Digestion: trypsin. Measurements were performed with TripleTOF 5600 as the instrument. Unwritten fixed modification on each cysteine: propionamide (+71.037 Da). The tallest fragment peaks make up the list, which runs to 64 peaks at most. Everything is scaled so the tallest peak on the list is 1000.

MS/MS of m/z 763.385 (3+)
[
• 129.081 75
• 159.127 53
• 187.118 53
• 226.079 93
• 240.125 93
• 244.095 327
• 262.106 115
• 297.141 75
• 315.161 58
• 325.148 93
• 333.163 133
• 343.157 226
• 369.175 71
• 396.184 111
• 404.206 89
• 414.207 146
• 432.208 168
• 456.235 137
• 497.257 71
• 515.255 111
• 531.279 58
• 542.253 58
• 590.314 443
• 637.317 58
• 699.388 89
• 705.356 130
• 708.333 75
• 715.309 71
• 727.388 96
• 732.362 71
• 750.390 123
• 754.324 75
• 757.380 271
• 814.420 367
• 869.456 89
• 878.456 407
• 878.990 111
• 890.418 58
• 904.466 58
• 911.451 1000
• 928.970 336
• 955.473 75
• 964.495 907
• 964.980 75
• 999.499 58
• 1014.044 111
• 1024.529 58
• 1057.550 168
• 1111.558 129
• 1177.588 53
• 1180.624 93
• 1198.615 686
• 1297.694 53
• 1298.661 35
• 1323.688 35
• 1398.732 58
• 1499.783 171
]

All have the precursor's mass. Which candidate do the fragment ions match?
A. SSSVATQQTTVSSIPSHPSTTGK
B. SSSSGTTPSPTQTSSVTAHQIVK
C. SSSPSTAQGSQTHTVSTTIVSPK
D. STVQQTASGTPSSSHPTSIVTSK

A, SSSVATQQTTVSSIPSHPSTTGK. Matched b and y ions by option: 20 for A, 2 for B, 3 for C and 0 for D.

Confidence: 0.99
Assignments:
b3-H2O	244.095
b3	262.106
b4-H2O	343.157
b5-H2O	414.207
b5	432.208
y9++	456.235
b6-H2O	515.255
y6	590.314
y7	727.388
y15++	750.390
prec-H2O+++	757.380
y8	814.420
y17-H2O++	869.456
y17++	878.456
b9	890.418
y9	911.451
y18++	928.970
y19-H2O++	955.473
y19++	964.495
y20++	1014.044
y10	1024.529
y21++	1057.550
y11	1111.558
b12	1177.588
y12-H2O	1180.624
y12	1198.615
y13	1297.694
y14	1398.732
y15	1499.783